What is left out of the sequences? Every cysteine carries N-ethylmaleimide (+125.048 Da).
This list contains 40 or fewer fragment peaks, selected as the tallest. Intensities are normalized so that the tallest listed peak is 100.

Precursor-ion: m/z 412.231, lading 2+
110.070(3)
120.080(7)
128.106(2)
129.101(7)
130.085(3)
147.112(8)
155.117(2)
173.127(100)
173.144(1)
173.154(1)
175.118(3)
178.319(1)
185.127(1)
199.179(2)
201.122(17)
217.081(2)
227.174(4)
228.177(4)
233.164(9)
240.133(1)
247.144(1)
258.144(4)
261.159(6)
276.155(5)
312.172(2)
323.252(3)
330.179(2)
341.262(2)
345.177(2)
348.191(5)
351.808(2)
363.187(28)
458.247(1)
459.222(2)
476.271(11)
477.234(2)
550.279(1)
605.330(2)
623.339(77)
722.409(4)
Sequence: TVFISEK (confidence 0.65) / TVFLSEK (confidence 0.30)
The I/L forms fit the peaks equally well.
Observed mass: 822.447 Da
Assignments (best match): 120.080 (immonium F), 129.101 (y(1)-H2O), 130.085 (y(1)-NH3), 147.112 (y(1)), 173.127 (a(2)), 201.122 (b(2)), 217.081 (SE internal), 233.164 (FI-CO internal), 247.144 (VF internal), 258.144 (y(2)-H2O), 261.159 (FI internal), 276.155 (y(2)), 312.172 (y(5)(2+)), 330.179 (b(3)-H2O), 345.177 (y(3)-H2O), 348.191 (b(3)), 363.187 (y(3)), 476.271 (y(4)), 477.234 (FISE internal), 605.330 (y(5)-H2O), 623.339 (y(5)), 722.409 (y(6))

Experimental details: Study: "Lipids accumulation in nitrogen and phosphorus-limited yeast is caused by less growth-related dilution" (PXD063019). Organisms in this study: Yarrowia lipolytica and Rhodotorula toruloides. Recorded for this sample: strain: IFO0880; material: cells; method: label-free data-dependent acquisition, Orbitrap Fusion Lumos. The proteins were cleaved with trypsin. Fragmentation by HCD.